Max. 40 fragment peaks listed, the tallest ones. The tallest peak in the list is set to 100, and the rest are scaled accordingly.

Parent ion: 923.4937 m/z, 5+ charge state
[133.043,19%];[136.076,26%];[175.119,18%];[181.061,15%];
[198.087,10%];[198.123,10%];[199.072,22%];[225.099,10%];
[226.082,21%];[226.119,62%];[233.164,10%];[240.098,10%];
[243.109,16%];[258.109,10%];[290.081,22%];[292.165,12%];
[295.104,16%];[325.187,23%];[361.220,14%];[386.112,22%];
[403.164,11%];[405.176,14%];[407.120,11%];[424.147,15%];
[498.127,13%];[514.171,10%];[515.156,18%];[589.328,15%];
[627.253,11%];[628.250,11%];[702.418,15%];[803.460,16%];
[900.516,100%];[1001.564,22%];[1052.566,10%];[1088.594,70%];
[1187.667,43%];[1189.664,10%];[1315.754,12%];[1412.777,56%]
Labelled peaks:
- y8, 900.516
- y10, 1088.594
- internal-PQ, 226.119
- y13, 1412.777
- y11, 1187.667
- Imm-Y, 136.076
- internal-VPQ, 325.187
- internal-C[+57.0215]E, 290.081
- y9, 1001.564
- b3-NH3, 386.112
- b2-NH3, 226.082
- Imm-C(cam), 133.043
- y1, 175.119
- b4-NH3, 515.156
- y7, 803.460
- b2, 243.109
- y5, 589.328
- y6, 702.418
- y3, 361.220
- internal-FEQ, 405.176
- internal-YK, 292.165
- b5-H2O, 627.253
- internal-C[+57.0215]EL, 403.164
- b4-H2O, 514.171
- internal-PQ-CO, 198.123
- internal-EQ, 258.109
- internal-EQ-H2O, 240.098
- b2-H2O, 225.099
Call: QNC[+57.0215]ELFEQLGEYKFQNALLVRYTKKVPQVSTPTLVEVSR isolated at M+1
P(correct): 85%
Molecular formula: C207H331N55O62S
Calculated mass: 4611.4159 Da
Share of listed intensity explained: 82%
Backbone bonds with an ion: 11 of 38
Source protein: Albumin (ALB, P02768)
Protein positions: 414-452
Measured neutral mass: 4612.432 Da (M+1 peak)
Residues the ladder does not order: Q1-N2, C3-V26, P27-Q28, V35-E36, V37-S38

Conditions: The sample analysed here came from Homo sapiens. Label-free shotgun proteomics of aqueous humor from patients with cataract, glaucoma, and pseudoexfoliation syndrome, comparing protein profiles between eye conditions. Twenty-nine samples were each injected about three times. Conditions of this sample: material: aqueous humor; method: label-free shotgun LC-MS/MS, Q Exactive. For digestion, trypsin was used. Fragment ions were generated by HCD.